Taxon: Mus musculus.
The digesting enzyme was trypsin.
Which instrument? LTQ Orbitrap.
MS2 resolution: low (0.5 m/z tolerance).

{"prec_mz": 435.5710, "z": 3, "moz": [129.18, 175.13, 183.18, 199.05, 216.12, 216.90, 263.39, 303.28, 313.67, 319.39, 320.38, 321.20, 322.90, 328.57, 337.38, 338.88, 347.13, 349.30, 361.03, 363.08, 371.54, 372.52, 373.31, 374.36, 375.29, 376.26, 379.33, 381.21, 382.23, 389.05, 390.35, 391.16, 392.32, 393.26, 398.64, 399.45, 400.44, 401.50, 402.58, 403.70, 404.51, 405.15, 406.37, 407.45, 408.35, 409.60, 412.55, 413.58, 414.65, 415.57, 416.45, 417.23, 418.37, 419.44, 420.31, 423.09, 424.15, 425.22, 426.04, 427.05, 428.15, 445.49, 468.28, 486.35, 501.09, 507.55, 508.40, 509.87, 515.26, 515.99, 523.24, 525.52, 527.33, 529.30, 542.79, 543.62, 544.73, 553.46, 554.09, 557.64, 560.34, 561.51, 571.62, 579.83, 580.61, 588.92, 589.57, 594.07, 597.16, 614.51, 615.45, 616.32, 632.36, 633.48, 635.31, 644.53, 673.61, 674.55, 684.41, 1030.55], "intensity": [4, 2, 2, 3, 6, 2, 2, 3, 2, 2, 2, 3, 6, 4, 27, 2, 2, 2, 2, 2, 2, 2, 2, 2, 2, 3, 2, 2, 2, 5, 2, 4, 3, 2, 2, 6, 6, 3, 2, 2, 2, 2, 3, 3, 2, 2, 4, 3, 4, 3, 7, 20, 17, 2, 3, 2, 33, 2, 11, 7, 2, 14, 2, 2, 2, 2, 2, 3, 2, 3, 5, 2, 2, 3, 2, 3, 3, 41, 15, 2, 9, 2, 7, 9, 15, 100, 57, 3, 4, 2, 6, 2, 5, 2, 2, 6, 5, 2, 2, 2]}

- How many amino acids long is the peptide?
  Length: 11 residues.

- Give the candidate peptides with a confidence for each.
  KASESELERQK - 99%

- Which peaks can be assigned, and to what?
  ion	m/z
y4+	560.34
y5++	337.38
y7++	445.49
y8++	509.87
y9++	553.46
y10++	588.92
b6+	632.36
b9++	515.99
b2-NH3+	183.18
b10++ or y10-H2O++	579.83
y4+ iso1	561.51
b6+ iso1	633.48

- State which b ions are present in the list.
  b6 and b9.

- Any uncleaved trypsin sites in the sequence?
  Yes, 2; the enzyme did not cut after K1 and R9.

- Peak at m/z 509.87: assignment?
  m/z 509.87 is assigned as y8++, that is, the last 8 residues (ESELERQK), charge 2+.

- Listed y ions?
  y4, y5, y7, y8, y9 and y10.